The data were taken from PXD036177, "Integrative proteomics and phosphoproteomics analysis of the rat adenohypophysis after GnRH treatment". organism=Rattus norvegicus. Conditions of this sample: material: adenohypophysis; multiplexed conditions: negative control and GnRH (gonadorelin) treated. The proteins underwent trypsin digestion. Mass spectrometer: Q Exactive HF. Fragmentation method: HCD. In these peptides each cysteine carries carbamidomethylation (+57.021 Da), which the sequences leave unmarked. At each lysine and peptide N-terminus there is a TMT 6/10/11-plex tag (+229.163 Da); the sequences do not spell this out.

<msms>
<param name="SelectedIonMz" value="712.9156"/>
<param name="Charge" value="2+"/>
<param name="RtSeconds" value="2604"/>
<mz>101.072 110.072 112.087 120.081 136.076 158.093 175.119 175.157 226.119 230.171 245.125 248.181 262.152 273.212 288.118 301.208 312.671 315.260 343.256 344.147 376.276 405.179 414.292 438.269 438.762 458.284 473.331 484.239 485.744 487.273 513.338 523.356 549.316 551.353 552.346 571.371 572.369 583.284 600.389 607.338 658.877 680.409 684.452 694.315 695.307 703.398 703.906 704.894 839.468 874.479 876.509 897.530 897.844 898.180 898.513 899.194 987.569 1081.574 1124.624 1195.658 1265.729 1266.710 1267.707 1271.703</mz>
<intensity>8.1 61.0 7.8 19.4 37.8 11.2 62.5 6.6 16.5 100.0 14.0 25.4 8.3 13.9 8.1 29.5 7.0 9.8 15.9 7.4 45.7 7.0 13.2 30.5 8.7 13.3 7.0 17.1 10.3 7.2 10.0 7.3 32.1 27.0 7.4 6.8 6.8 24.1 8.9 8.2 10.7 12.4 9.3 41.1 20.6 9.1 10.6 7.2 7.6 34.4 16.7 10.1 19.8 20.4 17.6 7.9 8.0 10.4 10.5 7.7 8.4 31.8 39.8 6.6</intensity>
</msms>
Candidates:
1. AHLPLDINFR (0.99)
Chemical formula: C63[13C]4H106N17[15N]O16
Calculated mass: 1423.8139 Da
From protein: Laminin subunit alpha-4 (Lama4, F1LTF8)
Observed mass: 1423.817 Da
Annotated peaks: y1 175.119; y4 549.316; y7 874.479; y8 987.569; y9 1124.624; b1 301.208; b2 438.269; b3 551.353; b6 876.509; b6^2 438.762; y1-NH3 158.093; a1 273.212; a3 523.356; precursor-H2O^2 703.906; H immonium 110.072; R-NH3 immonium 112.087; F immonium 120.081; tag ion 230.171